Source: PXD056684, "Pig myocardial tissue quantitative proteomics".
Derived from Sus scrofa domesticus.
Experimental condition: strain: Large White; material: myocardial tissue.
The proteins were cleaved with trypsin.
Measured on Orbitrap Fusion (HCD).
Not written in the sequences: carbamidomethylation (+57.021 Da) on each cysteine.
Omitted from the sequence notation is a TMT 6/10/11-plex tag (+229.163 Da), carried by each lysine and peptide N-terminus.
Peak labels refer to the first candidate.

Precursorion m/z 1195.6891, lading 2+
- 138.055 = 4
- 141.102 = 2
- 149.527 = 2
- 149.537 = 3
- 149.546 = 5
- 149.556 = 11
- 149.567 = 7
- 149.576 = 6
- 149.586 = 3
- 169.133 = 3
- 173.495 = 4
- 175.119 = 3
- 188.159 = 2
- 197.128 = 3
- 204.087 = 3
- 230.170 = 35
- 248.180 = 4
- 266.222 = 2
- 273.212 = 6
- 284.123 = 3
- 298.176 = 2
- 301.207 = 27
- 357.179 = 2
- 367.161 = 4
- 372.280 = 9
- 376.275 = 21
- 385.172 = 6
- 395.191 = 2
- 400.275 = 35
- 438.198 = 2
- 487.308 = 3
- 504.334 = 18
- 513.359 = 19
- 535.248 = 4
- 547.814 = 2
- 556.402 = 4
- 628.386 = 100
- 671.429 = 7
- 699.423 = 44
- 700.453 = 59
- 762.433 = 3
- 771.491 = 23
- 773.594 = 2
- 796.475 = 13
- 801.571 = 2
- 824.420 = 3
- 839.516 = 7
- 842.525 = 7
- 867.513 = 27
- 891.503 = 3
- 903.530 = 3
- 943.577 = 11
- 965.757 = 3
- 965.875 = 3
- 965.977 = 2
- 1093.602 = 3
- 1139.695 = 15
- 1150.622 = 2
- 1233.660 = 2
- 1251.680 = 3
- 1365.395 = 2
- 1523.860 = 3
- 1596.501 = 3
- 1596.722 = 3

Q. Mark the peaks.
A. 169.133 = int PV-28; 197.128 = int PV; 230.170 = whole tag; 273.212 = a1; 284.123 = int DAP; 298.176 = int TPV; 301.207 = b1; 372.280 = a2; 376.275 = y1; 385.172 = int PEGT; 395.191 = int PAPE; 400.275 = b2; 487.308 = y2-17; 504.334 = y2; 513.359 = b3; 628.386 = b4; 671.429 = a5; 699.423 = b5; 700.453 = y4; 762.433 = y13^2+; 771.491 = y5; 796.475 = b6; 839.516 = a7; 842.525 = y6; 867.513 = b7; 943.577 = y7; 1093.602 = b9; 1139.695 = y9; 1150.622 = b10; 1233.660 = b11-18; 1251.680 = b11; 1523.860 = y13

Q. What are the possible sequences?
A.
1. AVLDAPAPEGTPVTAAPVQK	near certain, 99%

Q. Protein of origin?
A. Nascent polypeptide associated complex subunit alpha (A0A8D2C507), residues 1546 to 1565 (other genes whose proteins hold it: 4).